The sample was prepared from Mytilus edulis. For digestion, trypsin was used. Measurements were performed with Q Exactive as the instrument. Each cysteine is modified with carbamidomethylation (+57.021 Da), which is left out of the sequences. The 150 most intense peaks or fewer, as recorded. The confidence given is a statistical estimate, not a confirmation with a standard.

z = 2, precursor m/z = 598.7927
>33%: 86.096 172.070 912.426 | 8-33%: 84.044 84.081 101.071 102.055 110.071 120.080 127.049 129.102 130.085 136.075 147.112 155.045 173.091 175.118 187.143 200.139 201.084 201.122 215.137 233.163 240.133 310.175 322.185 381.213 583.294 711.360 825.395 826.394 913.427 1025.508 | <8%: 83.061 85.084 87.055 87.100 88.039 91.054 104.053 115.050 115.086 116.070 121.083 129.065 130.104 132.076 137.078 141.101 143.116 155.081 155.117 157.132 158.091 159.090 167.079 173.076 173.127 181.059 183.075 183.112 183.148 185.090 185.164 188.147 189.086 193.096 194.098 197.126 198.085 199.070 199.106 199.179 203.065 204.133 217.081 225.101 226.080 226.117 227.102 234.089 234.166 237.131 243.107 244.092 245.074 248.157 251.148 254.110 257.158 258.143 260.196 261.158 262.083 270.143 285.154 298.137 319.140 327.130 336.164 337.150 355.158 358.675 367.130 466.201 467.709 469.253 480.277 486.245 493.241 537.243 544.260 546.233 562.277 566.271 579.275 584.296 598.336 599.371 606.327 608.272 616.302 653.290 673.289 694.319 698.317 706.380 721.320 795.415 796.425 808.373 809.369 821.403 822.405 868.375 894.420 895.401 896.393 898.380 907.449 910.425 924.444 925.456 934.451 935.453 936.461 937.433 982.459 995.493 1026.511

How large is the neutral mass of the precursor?
Multiplying (m/z − 1.00728) by 2 gives a neutral mass of 1195.571 Da.

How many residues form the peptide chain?
It has 10 residues.

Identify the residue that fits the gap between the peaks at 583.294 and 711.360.
The gap equals 128.066 and corresponds to glutamine (Q), which has a residue mass of 128.059.

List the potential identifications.
GNISNQNFFR
Confidence: 99%

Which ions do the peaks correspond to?
86.096 → Imm-L/I
912.426 → y7
172.070 → b2
913.427 → y7 M+1
120.080 → Imm-F
175.118 → y1
825.395 → y6
84.044 → Imm-Q-NH3
101.071 → Imm-Q
201.122 → int IS
583.294 → y4
711.360 → y5
826.394 → y6 M+1
155.045 → b2-NH3
1025.508 → y8
322.185 → y2
895.401 → y7-NH3
469.253 → y3
173.127 → int IS-CO
808.373 → y6-NH3
87.055 → Imm-N
87.100 → Imm-L/I M+1
243.107 → int NQ
121.083 → Imm-F M+1
158.091 → y1-NH3
1026.511 → y8 M+1
894.420 → y7-H2O
183.112 → int IS-H2O
566.271 → y4-NH3
584.296 → y4 M+1
355.158 → b4-NH3
285.154 → b3
257.158 → a3
537.243 → int QNFF

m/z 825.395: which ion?
Peak at m/z 825.395, assigned y6: the last 6 residues (NQNFFR), charge 1+.

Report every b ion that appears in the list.
b2 and b3.